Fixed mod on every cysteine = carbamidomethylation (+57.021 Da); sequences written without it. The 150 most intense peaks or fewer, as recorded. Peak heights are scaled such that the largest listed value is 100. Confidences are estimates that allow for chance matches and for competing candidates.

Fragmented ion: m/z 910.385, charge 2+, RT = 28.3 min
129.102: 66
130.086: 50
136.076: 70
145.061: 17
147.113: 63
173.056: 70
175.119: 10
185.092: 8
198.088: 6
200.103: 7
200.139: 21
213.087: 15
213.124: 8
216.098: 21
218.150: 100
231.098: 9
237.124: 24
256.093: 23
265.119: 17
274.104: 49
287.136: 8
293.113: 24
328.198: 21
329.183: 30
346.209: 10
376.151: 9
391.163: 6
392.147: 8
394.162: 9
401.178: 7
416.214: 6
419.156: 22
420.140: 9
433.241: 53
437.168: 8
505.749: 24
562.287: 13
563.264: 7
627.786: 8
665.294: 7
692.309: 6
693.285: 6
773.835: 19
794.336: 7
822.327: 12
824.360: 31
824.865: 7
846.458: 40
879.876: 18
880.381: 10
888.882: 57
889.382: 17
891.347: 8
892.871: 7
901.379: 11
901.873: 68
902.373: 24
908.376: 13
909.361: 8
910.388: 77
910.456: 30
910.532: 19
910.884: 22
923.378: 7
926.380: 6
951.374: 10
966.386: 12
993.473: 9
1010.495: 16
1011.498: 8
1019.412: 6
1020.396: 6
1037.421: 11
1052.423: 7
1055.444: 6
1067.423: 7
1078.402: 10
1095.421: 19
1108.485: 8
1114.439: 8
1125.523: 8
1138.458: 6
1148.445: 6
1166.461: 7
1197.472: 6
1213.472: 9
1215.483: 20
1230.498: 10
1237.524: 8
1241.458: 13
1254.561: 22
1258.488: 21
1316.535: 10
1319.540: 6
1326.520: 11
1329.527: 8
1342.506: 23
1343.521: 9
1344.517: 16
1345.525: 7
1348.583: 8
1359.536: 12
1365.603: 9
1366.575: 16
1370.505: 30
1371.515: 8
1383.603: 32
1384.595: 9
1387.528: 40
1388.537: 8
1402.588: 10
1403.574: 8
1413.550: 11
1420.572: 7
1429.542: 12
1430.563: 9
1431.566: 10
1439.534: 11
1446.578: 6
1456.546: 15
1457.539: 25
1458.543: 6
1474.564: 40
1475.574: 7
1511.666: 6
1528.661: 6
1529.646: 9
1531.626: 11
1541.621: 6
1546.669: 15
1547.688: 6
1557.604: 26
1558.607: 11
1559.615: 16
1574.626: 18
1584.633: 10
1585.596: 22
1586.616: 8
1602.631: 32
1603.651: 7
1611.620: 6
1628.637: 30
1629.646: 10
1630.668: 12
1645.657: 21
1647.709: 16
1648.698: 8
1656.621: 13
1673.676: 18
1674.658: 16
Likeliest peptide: [Carbamyl]-ETYEEDREYESQAK (99%)
Backbone bonds with an ion: 13 of 13
From protein: Heterogeneous nuclear ribonucleoprotein L-like (HNRNPLL, Q8WVV9)
Location: 10-23
Species: Homo sapiens
Measured neutral mass: 1818.755 Da
Residues the ladder does not order: none
What each peak is:
- y1-H2O, 129.102
- y1-NH3, 130.086
- imm(Y), 136.076
- a1, 145.061
- y1, 147.113
- b1, 173.056
- int(SQ-H2O), 198.088
- int(QA), 200.103
- y2-H2O, 200.139
- int(SQ), 216.098
- y2, 218.150
- int(TY-CO), 237.124
- b2-H2O, 256.093
- int(TY), 265.119
- b2, 274.104
- int(SQA), 287.136
- int(YE), 293.113
- y3-H2O, 328.198
- y3-NH3, 329.183
- y3, 346.209
- int(TYE-H2O), 376.151
- int(TYE), 394.162
- int(EDR), 401.178
- y4-NH3, 416.214
- b3-H2O, 419.156
- y4, 433.241
- b3, 437.168
- y8++, 505.749
- y5, 562.287
- y9++, 563.264
- y10++, 627.786
- y11++, 692.309
- y12++, 773.835
- y13++, 824.360
- y13++ M+1, 824.865
- p-H2O++, 901.379
- p-NH3++, 901.873
- p-NH3++ M+1, 902.373
- p++, 910.388
- p++ M+1, 910.884
- b7, 966.386
- y8-NH3, 993.473
- y8, 1010.495
- y8 M+1, 1011.498
- a8, 1067.423
- b8-NH3, 1078.402
- b8, 1095.421
- y9-NH3, 1108.485
- y9, 1125.523
- a9, 1230.498
- b9-NH3, 1241.458
- y10, 1254.561
- b9, 1258.488
- a10, 1359.536
- y11-H2O, 1365.603
- y11-NH3, 1366.575
- b10-NH3, 1370.505
- b10-NH3 M+1, 1371.515
- y11, 1383.603
- y11 M+1, 1384.595
- b10, 1387.528
- b10 M+1, 1388.537
- b11-H2O, 1456.546
- b11-NH3, 1457.539
- b11-NH3 M+1, 1458.543
- b11, 1474.564
- b11 M+1, 1475.574
- y12-H2O, 1528.661
- y12-NH3, 1529.646
- y12, 1546.669
- a12, 1574.626
- b12-NH3, 1585.596
- b12, 1602.631
- y13, 1647.709
- b13-NH3, 1656.621

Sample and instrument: Species of origin: Homo sapiens. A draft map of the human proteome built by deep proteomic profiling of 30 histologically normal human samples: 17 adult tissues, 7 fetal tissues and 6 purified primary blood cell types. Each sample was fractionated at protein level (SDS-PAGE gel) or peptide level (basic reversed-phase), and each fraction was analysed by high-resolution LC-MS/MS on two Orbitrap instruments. Recorded for this sample: clinical group: histologically normal; time: adult; material: CD4+ T cells; extract: basic reversed-phase peptide fractionation; method: basic reversed-phase fractionation, LTQ Orbitrap Elite; fraction: 14. Digestion of the proteins employed trypsin. Precursor fragmentation: HCD.